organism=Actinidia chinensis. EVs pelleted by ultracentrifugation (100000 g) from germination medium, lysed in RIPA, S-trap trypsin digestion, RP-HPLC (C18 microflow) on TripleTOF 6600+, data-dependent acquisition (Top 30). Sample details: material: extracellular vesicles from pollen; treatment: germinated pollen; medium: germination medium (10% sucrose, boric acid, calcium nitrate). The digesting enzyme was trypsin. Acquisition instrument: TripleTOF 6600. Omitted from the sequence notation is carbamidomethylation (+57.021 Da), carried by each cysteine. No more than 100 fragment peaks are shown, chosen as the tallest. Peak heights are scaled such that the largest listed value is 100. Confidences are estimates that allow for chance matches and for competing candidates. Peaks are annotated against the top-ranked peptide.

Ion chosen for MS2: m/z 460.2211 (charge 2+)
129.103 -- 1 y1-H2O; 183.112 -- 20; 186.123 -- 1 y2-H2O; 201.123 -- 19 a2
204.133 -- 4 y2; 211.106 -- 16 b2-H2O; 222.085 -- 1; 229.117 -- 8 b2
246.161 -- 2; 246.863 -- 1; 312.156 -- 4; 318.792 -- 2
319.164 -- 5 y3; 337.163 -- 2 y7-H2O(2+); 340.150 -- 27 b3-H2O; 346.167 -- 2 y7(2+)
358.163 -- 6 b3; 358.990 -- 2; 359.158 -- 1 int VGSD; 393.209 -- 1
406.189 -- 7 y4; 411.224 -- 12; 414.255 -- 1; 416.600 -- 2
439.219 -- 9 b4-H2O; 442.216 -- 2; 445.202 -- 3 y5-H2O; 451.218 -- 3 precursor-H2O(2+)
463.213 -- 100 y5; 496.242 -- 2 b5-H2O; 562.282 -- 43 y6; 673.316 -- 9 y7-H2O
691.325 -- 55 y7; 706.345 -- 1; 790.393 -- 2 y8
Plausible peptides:
1. EVEVGSDGK (very strong)
PTMs: none
Molecular formula: C37H62N10O17
Error: -1.9 ppm
Share of listed intensity explained: 87%
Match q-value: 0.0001